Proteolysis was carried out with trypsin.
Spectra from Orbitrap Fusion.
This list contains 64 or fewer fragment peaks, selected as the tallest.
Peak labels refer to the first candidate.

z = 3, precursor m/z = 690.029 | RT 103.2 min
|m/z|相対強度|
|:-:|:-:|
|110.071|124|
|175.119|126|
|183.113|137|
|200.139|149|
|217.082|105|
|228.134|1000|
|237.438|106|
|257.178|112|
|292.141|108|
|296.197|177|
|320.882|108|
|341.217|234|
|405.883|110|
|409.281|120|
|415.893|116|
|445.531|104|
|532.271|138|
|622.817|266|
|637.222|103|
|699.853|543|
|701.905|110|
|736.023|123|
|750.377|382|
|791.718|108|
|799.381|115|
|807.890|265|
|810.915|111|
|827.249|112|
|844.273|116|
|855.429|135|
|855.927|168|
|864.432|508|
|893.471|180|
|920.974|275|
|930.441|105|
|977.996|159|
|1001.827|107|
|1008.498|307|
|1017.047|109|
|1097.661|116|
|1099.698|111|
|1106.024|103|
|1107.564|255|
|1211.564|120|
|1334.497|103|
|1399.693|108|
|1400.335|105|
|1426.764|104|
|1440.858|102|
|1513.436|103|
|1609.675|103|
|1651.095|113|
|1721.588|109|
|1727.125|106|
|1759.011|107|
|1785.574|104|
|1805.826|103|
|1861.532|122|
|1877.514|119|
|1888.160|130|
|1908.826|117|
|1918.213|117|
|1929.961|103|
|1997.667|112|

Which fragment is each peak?
- y1, 175.119
- y4, 532.271
- y7, 893.471
- y8, 1008.498
- y9, 1107.564
- y10++, 622.817
- y12++, 699.853
- y13++, 750.377
- y14++, 807.890
- y15++, 864.432
- y16++, 920.974
- y17++, 977.996
- b2, 228.134
- b3, 341.217
- y14-NH3++, 799.381
- y15-H2O++, 855.429
- a2, 200.139
- internal DT, 217.082
- internal PGH, 292.141
- immonium H, 110.071
- y15-H2O++ 13C, 855.927

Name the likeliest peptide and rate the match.
INIIDTPGHVDFTLEVER - 0.99

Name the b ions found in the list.
b2 and b3.

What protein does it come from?
Elongation factor G, chloroplastic (CHLRE_02g076250v5, A0A2K3E076), residues 155 to 172 (shared; other genes: 1).

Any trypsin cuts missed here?
None present.